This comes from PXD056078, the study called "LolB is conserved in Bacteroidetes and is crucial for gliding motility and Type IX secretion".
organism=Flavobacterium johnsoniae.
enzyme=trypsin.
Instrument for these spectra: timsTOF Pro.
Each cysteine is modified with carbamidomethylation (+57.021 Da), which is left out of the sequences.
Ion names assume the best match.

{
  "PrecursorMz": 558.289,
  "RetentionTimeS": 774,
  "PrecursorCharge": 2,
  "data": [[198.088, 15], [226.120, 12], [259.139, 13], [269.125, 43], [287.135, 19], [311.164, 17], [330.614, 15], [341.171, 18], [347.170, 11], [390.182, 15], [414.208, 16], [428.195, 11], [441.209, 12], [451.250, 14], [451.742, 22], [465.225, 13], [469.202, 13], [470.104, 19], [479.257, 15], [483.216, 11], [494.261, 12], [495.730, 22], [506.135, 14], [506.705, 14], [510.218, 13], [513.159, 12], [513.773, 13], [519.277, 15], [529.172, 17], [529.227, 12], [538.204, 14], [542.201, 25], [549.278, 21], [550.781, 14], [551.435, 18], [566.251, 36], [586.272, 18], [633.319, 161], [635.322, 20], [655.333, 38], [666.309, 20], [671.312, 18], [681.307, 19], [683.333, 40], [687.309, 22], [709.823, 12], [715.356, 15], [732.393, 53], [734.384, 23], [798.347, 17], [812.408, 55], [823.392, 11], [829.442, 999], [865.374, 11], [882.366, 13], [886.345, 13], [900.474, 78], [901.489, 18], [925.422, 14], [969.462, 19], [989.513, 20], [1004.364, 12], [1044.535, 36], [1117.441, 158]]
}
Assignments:
198.088: b3-H2O
259.139: a4
269.125: b4-H2O
287.135: b4
483.216: internal PVNGD
494.261: y10++
519.277: y5
549.278: precursor-H2O++
633.319: y6
715.356: y7-NH3
732.393: y7
812.408: y8-NH3
829.442: y8
900.474: y9
969.462: b11
1044.535: y11
Rank 1: AGSAPVNGDTVK, confident, 99%
Chemical formula: C46H78N14O18
Explained intensity: 62%
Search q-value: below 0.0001
Measured neutral mass: 1114.563 Da